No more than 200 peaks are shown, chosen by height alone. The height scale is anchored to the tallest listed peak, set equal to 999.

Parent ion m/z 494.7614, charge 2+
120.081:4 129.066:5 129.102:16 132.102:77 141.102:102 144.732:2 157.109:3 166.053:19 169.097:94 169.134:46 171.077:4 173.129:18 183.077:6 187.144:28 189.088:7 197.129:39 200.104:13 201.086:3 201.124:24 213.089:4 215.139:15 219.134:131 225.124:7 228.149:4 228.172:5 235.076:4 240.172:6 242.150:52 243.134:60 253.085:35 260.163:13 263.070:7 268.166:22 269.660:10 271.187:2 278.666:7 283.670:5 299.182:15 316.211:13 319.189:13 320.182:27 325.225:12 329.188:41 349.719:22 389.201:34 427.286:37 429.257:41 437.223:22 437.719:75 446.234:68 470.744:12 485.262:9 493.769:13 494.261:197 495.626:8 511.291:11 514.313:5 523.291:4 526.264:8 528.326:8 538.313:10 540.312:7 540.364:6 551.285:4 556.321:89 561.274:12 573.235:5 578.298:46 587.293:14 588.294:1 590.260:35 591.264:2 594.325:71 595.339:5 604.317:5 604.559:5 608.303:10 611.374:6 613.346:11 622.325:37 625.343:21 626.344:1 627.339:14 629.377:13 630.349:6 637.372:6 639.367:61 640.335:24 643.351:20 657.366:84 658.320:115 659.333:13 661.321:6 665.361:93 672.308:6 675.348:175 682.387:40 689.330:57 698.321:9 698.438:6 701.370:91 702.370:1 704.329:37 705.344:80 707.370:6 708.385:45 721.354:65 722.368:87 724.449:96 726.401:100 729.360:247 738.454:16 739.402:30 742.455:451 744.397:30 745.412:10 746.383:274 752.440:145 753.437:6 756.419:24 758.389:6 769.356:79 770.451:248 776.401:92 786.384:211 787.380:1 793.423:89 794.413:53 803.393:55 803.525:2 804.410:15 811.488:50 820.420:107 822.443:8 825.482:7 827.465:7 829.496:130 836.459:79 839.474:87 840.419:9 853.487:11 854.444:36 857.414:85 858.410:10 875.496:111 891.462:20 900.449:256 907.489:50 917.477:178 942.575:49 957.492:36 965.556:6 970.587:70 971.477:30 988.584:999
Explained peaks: y1 = 132.102, a2 = 141.102, b2 = 169.097, a3 = 240.172, y2-H2O = 242.150, y2-NH3 = 243.134, y2 = 260.163, b3 = 268.166, internal-PVK = 325.225, b5 = 511.291, b6-CH4SO = 594.325, b6 = 658.320, b7-CH4SO = 665.361, a7 = 701.370, a7 13C = 702.370, y6-NH3 = 704.329, y6 = 721.354, b7 = 729.360, b8-CH4SO = 793.423, y7-NH3 = 803.393, y7 = 820.420, b8 = 857.414, b8 13C = 858.410, y8-NH3 = 900.449, y8 = 917.477
Peptide call: APVKDM(+15.99)AQL 99%
Modified residues: oxidation on M6
Precursor error: +2.4 ppm
Cleavages seen: 7 of 8
From protein: Microtubule-associated protein 4 (MAP4, P27816)
Neutral mass: 987.508 Da
Residues whose order the peaks leave open: K4-D5

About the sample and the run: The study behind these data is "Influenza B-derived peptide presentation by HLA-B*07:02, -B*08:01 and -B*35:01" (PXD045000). The sample derives from Homo sapiens. The peptides were not produced by a protease digestion step. Spectrometer: Q Exactive.